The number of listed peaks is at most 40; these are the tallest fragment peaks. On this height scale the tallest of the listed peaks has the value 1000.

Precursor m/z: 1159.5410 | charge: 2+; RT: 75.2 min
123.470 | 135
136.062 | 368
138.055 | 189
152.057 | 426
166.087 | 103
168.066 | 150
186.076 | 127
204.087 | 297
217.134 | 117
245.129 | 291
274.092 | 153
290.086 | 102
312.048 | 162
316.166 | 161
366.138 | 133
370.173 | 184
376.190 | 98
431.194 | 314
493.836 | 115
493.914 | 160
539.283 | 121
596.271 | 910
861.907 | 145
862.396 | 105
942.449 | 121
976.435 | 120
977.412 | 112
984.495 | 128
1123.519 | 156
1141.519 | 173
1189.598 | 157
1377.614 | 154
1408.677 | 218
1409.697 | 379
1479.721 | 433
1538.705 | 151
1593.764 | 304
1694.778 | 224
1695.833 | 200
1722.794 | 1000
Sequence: SPGGAGSDTLVRYFANEPFADF 90%
Modifications: none
Theoretical neutral mass: 2317.0651 Da
Bond coverage: 7 of 21
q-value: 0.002
From protein: Sortilin-related receptor (SORL1, Q92673)
Location: 393-414
Neutral mass: 2317.067 Da
Residues whose order the peaks leave open: S1-A5, G6-V11, R12-F14, P18-D21
Explained peaks: 1722.794 -> b17, 596.271 -> y5, 1479.721 -> b15, 431.194 -> internal PFAD, 1593.764 -> b16, 1408.677 -> b14, 370.173 -> b5, 316.166 -> internal PFA, 861.907 -> b17++, 942.449 -> b11, 166.087 -> y1

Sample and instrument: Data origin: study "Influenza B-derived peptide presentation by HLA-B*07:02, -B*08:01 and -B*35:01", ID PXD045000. The analysed material came from Homo sapiens. Conditions of this sample: strain: C1R.B*35:01; material: B-lymphoblastoid cells; genotype: transfected with HLA-B*35:01; treatment: uninfected; extract: HLA class I peptides immunopurified with W6/32 antibody; fraction: pool 1. Digestion enzyme: none used. Mass spectrometer used: Q Exactive.